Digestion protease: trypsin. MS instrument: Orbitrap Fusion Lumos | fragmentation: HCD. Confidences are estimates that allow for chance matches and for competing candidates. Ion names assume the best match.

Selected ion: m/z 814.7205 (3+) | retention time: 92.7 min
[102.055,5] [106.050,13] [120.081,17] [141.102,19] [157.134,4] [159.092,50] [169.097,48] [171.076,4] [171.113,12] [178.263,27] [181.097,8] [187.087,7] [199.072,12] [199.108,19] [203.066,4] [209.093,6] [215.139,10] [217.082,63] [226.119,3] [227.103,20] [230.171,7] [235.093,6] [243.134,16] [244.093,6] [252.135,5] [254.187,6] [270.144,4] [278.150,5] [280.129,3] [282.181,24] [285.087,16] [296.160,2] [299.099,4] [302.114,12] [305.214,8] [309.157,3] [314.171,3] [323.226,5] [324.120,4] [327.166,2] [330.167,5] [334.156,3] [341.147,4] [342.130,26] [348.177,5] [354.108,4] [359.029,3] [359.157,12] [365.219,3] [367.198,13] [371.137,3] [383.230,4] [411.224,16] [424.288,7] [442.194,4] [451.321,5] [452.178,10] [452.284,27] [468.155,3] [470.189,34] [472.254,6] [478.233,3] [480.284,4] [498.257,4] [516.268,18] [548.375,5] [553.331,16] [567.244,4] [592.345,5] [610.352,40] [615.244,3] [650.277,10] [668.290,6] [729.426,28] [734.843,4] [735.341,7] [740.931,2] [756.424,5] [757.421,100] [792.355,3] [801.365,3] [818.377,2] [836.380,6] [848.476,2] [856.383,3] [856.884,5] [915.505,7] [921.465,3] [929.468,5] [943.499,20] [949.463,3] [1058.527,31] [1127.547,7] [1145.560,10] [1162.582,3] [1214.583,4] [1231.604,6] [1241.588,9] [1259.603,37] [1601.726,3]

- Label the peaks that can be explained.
  102.055 [Imm-E], 106.050 [y1], 120.081 [Imm-F], 141.102 [int(PA-CO)], 159.092 [Imm-W], 169.097 [int(PA)], 171.113 [int(PT-CO)], 181.097 [int(PT-H2O)], 199.108 [int(PT)], 203.066 [int(DS)], 209.093 [int(PE-H2O)], 215.139 [int(IE-CO)], 217.082 [y2-H2O], 226.119 [int(QP)], 227.103 [int(PE)], 235.093 [y2], 243.134 [int(IE)], 244.093 [int(DQ)], 252.135 [int(TPA-H2O)], 270.144 [int(TPA)], 278.150 [int(PTP-H2O)], 282.181 [int(PAI)], 296.160 [int(PTP)], 302.114 [int(WD)], 305.214 [whole tag], 309.157 [int(QPT-H2O)], 314.171 [int(AIE)], 324.120 [int(PED-H2O)], 327.166 [int(QPT)], 330.167 [y3-H2O], 334.156 [int(FW)], 341.147 [int(NPE)], 342.130 [int(PED)], 348.177 [y3], 367.198 [int(PTPA)], 383.230 [int(TPAI)], 411.224 [int(PAIE)], 424.288 [a1], 442.194 [int(DQPT)], 452.284 [b1], 470.189 [int(PEDQ)], 480.284 [int(PTPAI)], 498.257 [y5-H2O], 516.268 [y5], 553.331 [b2], 567.244 [int(PEDQP)], 592.345 [b3-H2O], 610.352 [b3], 668.290 [int(PEDQPT)], 729.426 [a4], 757.421 [b4], 915.505 [a5], 943.499 [b5], 1058.527 [b6], 1127.547 [b7-H2O], 1145.560 [b7], 1231.604 [a8], 1241.588 [b8-H2O], 1259.603 [b8]

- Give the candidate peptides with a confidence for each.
  - [+304.2071]-FTGFWDSNPEDQPTPAIES - 99%

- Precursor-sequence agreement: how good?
  The calculated m/z equals 814.7189; accordingly, the error equals +2.0 ppm.

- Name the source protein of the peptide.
  Apolipoprotein C-III (Apoc3, P33622), residues 81 to 99.

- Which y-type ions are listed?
  y1, y2, y3 and y5.

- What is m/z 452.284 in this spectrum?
  The annotation at m/z 452.284 is b1, which stands for the first residue (F), charge 1+.